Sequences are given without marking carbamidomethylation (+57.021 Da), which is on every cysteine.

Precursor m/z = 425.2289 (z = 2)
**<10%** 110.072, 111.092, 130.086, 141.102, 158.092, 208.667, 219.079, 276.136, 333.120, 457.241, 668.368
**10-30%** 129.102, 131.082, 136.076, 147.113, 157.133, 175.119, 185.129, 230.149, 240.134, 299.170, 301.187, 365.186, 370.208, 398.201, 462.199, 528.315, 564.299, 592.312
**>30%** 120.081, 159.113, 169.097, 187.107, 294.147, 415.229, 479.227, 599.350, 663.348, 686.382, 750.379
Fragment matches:
ion	m/z
y1	147.113
y2	294.147
y3	365.186
y4	479.227
y5	592.312
y6	663.348
y7	750.379
b2	187.107
y1-H2O	129.102
y1-NH3	130.086
y2-H2O	276.136
y3-CH4SO	301.187
y4-CH4SO	415.229
y4-NH3	462.199
y5-CH4SO	528.315
y6-CH4SO	599.350
y7-CH4SO	686.382
b2-H2O	169.097
b3-H2O	240.134
a2	159.113
a3	230.149
int AI-CO	157.133
int AI	185.129
int AM(ox)	219.079
int AIN	299.170
int NAM(ox)	333.120
int AINA	370.208
First choice: VSAINAM(ox)K (prob. 99%)
Chemical formula: C35H64N10O12S; Backbone bonds with an ion: 7 of 7; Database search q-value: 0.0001; Neutral mass: 848.443 Da; Stretches of unproven order: none

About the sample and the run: Peptides were generated by digestion with trypsin. Instrument: Q Exactive, HCD.